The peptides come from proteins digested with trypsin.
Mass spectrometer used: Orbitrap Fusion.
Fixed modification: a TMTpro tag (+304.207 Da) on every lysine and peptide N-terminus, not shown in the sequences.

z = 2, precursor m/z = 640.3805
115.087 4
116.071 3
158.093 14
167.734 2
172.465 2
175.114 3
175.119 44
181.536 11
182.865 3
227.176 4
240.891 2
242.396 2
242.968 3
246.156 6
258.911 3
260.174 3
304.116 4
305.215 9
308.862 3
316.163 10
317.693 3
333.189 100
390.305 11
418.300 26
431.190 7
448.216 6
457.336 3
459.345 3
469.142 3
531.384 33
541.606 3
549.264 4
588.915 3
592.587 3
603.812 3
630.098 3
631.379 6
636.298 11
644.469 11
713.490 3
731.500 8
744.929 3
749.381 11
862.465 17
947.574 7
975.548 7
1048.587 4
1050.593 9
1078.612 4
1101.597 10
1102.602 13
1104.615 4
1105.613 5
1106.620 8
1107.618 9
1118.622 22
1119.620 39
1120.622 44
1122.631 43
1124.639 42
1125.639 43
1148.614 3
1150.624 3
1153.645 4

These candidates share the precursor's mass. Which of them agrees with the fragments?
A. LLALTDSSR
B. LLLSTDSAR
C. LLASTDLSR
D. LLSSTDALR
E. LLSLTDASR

LLLSTDSAR, choice B. b and y ions matched in the spectrum: 5 for A, 13 for B, 5 for C, 5 for D and 10 for E.

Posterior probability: 99%
Annotated peaks: 158.093 y(1)-NH3, 175.119 y(1), 227.176 int. LL, 246.156 y(2), 304.116 int. STD, 305.215 intact tag, 316.163 y(3)-NH3, 333.189 y(3), 390.305 a(1), 418.300 b(1), 431.190 y(4)-NH3, 448.216 y(4), 531.384 b(2), 549.264 y(5), 631.379 precursor-H2O²⁺, 636.298 y(6), 644.469 b(3), 713.490 b(4)-H2O, 731.500 b(4), 749.381 y(7), 862.465 y(8), 947.574 b(6)